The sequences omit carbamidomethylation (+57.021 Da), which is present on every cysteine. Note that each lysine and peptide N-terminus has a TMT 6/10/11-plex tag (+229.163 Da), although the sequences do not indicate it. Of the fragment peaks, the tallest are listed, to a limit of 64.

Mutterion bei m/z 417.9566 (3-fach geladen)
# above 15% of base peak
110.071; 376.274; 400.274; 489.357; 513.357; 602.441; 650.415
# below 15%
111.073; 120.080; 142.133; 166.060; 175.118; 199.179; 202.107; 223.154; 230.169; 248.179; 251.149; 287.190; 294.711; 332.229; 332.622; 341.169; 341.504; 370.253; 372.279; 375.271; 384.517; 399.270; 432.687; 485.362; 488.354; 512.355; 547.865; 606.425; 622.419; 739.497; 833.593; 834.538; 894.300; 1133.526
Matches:
- GLIHLLK, 0.90
- GILHLIK, 0.05
These differ only by I and L, which have the same mass.
Bonds covered: 6 of 6
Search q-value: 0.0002
Neutral mass: 1250.848 Da
Fragment matches, assuming the first:
110.071,H immonium
111.073,H immonium isotope
223.154,int IH-CO
230.169,whole tag
251.149,int IH
287.190,b1
370.253,y4++
372.279,a2
376.274,y1
400.274,b2
485.362,a3
489.357,y2
513.357,b3
602.441,y3
622.419,a4
650.415,b4
739.497,y4

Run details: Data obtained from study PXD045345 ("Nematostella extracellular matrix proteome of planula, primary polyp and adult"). In terms of species, the sample is from Nematostella vectensis. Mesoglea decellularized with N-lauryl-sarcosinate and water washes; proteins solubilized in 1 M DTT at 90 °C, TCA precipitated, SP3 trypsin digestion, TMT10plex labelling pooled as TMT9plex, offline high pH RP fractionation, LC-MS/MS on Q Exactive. Conditions of this sample: material: decellularized mesoglea (extracellular matrix). The sample was digested using trypsin. Measured on Q Exactive.